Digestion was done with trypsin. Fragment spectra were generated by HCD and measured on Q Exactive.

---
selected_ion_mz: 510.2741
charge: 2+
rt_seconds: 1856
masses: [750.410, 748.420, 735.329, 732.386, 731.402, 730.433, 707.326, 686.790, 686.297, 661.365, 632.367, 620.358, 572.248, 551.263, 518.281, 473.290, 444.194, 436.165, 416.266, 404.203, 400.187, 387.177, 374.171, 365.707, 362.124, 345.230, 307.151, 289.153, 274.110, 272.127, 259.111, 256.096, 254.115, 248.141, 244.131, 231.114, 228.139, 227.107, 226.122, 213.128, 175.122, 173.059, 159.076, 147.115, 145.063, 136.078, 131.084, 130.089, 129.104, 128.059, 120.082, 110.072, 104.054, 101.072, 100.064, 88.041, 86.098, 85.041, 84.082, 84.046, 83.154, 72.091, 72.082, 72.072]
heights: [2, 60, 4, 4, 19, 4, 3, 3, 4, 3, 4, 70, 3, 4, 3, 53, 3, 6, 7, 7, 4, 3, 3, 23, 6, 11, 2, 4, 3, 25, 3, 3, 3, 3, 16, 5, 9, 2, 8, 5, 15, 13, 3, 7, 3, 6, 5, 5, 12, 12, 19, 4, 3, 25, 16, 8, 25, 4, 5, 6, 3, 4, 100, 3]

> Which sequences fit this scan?
DGVQFGAGIR
Confidence: 99%

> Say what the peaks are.
175.122  y1
345.230  y3
416.266  y4
473.290  y5
620.358  y6
748.420  y7
173.059  b2
272.127  b3
400.187  b4
731.402  y7-NH3
254.115  b3-H2O
88.041  a1
145.063  a2
244.131  a3
228.139  int. VQ
72.082  imm(V)
84.046  imm(Q-NH3)
86.098  imm(L/I)
101.072  imm(Q)
120.082  imm(F)

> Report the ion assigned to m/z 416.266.
The ion y4 accounts for m/z 416.266: the last 4 residues (AGIR), charge 1+.

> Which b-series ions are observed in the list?
b2, b3 and b4.

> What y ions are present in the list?
y1, y3, y4, y5, y6 and y7.